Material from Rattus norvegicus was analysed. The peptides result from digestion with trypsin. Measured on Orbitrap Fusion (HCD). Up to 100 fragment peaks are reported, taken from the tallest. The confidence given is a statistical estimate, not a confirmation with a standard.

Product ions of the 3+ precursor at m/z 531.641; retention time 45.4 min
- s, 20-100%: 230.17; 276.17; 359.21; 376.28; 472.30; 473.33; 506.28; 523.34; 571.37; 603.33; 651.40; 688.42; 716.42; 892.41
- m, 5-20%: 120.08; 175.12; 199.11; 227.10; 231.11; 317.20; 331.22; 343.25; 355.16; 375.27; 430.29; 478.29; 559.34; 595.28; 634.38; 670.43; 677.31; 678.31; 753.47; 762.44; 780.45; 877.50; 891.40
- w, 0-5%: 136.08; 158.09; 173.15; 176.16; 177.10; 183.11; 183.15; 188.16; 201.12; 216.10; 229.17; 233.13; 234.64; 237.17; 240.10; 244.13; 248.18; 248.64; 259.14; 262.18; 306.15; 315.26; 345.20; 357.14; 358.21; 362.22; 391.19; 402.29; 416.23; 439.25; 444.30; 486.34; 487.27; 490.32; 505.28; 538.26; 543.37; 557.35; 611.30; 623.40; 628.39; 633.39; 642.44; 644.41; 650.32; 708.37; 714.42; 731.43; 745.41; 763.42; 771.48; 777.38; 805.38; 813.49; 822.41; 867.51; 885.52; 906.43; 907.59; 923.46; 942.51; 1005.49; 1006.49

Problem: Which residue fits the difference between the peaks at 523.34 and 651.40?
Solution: The observed gap, 128.06, agrees with the residue mass of glutamine (Q), 128.06.

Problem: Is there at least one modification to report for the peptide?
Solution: Yes, record a TMT 6/10/11-plex tag on the N-terminus and a TMT 6/10/11-plex tag on K9.

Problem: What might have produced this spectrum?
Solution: [+229.1629]-EFPIPEQFK[+229.1629] (0.99)

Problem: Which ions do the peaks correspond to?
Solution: 376.28 y1+; 523.34 y2+; 262.18 y2++; 651.40 y3+; 780.45 y4+; 877.50 y5+; 439.25 y5++; 359.21 b1+; 506.28 b2+; 603.33 b3+; 716.42 b4+; 942.51 b6+; 633.39 y3-H2O+; 634.38 y3-NH3+; 762.44 y4-H2O+; 763.42 y4-NH3+; 331.22 a1+; 478.29 a2+; 688.42 a4+; 199.11 internal PE-CO; 227.10 internal PE; 355.16 internal PEQ; 358.21 internal FPI; 120.08 imm F; 230.17 whole tag

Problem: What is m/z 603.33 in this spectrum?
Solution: At m/z 603.33 the ion is b3+, which denotes the first 3 residues (EFP), charge 1+.

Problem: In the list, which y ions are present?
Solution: y1, y2, y3, y4 and y5.

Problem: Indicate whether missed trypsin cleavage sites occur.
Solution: No.